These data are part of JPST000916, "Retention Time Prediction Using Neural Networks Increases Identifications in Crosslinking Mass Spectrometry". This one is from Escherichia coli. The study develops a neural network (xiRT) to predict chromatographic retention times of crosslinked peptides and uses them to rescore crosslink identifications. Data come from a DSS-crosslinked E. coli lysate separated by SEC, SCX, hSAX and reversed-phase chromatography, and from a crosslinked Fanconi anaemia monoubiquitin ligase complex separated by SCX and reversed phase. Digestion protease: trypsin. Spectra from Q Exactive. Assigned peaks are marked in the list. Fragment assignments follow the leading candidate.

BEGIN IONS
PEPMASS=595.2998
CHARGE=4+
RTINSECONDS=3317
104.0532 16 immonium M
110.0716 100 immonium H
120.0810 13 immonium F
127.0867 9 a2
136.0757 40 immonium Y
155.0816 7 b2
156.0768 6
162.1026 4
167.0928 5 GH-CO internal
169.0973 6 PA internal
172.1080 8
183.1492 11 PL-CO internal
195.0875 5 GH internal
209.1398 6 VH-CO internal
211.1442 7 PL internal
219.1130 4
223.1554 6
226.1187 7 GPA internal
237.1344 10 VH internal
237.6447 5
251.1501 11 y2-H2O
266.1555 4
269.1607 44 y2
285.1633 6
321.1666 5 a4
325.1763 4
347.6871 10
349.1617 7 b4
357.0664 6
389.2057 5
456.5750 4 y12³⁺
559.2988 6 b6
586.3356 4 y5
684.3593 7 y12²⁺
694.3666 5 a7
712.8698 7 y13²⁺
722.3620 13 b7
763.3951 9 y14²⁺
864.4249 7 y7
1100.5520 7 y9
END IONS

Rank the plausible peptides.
{"GPGHPLYMTGPAVHVYDGFIHL": "99%"}